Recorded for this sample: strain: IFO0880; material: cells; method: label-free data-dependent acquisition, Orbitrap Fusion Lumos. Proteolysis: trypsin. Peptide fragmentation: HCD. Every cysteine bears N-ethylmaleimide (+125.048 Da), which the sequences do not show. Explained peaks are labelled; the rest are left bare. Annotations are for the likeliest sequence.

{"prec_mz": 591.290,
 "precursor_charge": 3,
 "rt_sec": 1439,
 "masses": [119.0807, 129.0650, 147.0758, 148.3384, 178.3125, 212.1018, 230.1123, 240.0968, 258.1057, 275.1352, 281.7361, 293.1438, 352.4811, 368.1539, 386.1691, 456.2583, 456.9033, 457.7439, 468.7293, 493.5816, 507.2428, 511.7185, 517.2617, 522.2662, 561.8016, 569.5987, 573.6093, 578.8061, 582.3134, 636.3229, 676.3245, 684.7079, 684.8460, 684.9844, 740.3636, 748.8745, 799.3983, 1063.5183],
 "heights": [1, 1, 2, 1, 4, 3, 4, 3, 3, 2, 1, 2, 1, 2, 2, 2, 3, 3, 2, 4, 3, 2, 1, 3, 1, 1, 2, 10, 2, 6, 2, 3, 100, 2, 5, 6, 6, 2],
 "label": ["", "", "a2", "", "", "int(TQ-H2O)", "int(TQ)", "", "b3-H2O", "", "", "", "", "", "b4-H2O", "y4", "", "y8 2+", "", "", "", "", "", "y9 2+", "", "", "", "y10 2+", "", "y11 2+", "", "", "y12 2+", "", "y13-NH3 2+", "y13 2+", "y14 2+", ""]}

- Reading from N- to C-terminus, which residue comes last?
  Arginine, R.

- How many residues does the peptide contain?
  Peptide length = 16 residues.

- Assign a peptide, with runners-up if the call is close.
  1. SSTQPDLESQSRPPSR [0.99]

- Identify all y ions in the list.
  y4, y8, y9, y10, y11, y12, y13 and y14.

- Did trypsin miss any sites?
  No missed sites.

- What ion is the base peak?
  Assignment for m/z 684.8460: y12 2+, i.e. the last 12 residues (PDLESQSRPPSR), charge 2+.